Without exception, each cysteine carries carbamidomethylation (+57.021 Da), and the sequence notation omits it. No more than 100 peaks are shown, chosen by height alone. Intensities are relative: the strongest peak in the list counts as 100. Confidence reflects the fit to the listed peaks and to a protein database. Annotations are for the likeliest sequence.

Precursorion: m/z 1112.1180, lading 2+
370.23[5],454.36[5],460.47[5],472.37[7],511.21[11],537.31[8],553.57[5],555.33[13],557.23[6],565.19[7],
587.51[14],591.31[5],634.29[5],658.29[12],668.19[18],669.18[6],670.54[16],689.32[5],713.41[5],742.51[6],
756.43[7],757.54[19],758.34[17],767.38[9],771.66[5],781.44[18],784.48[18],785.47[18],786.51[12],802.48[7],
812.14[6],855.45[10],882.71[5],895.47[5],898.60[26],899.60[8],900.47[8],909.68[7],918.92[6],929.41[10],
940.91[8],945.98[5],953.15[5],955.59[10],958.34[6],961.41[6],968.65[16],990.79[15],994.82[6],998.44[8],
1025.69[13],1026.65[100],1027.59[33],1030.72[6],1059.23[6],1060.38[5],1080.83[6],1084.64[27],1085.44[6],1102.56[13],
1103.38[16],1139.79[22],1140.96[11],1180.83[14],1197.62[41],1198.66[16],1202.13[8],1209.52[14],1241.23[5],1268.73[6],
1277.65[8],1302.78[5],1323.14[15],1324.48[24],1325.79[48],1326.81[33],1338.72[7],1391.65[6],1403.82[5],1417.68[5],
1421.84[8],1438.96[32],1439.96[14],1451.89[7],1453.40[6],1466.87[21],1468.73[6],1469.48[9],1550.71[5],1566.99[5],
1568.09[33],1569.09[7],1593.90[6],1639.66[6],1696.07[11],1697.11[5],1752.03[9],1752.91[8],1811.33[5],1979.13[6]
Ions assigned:
472.37,y_4
587.51,y_5
757.54,y_7
1026.65,y_10
1139.79,y_11
1268.73,y_12
1325.79,y_13
1438.96,y_14
1568.09,y_15
784.48,y_15 2+
1696.07,y_16
785.47,b_8
898.60,b_9
955.59,b_10
1084.64,b_11
1197.62,b_12
1466.87,b_15
1752.03,b_18
454.36,y_4-H2O
1421.84,y_14-NH3
511.21,b_6-NH3
767.38,b_8-H2O
1277.65,b_13-NH3
1103.38,precursor-H2O 2+
786.51,b_8 13C
899.60,b_9 13C
1027.59,y_10 13C
1140.96,y_11 13C
1198.66,b_12 13C
1326.81,y_13 13C
1439.96,y_14 13C
1569.09,y_15 13C
1697.11,y_16 13C
1752.91,b_18 13C
Peptide matches:
1) SAALANKELGELPGDVADLIVK: 0.99
Mass error: +2.5 ppm; Backbone bonds with an ion: 10 of 21; Protein: Fumarate hydratase class II (fumC, U1FE75); Location: 56-77; Organism: Cutibacterium granulosum; Residues the ladder does not order: S1-N6, P13-D15, V16-A17, L19-K22

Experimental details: The sample material stems from Cutibacterium granulosum DSM 20700. The digest was prepared with trypsin. Instrument used: Orbitrap Fusion Lumos. Fragmentation used: CID. The fragment scans are low resolution (about ±0.5 m/z).